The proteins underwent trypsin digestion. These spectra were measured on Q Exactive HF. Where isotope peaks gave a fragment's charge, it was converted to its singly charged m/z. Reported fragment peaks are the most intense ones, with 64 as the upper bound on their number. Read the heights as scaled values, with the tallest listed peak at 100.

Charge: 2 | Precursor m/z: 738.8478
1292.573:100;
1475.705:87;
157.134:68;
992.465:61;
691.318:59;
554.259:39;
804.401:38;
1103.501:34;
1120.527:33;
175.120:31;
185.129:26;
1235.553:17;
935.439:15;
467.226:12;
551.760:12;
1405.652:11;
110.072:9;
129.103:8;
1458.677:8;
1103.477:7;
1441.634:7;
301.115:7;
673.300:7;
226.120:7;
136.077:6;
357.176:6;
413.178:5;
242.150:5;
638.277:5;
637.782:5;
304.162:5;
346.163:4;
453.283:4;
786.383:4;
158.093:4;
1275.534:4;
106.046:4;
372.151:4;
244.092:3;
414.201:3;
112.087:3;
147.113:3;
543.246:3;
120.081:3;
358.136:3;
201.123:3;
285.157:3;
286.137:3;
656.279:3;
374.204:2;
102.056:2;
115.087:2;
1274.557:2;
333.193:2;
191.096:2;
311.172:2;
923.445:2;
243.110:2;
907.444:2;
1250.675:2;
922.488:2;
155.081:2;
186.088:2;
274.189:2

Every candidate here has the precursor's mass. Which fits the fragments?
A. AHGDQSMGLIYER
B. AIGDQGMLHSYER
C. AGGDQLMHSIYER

B, which is AIGDQGMLHSYER.

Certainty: 99%
What each peak is: 102.06 imm. E, 110.07 imm. H, 112.09 imm. R-NH3, 136.08 imm. Y, 157.13 a2+, 158.09 y1-NH3+, 175.12 y1+, 185.13 b2+, 186.09 internal-QG, 242.15 b3+, 244.09 internal-DQ, 301.12 internal-GDQ, 304.16 y2+, 357.18 b4+, 358.14 internal-GDQG, 414.20 internal-IGDQ, 467.23 y3+, 551.76 y9-H2O++, 554.26 y4+, 637.78 y11-H2O++, 638.28 y11-NH3++, 656.28 b7-NH3+, 673.30 b7+, 691.32 y5+, 786.38 b8+, 804.40 y6+, 923.45 b9+, 935.44 y7+, 992.47 y8+, 1103.50 y9-NH3+, 1120.53 y9+, 1235.55 y10+, 1274.56 y11-H2O+, 1292.57 y11+, 1405.65 y12+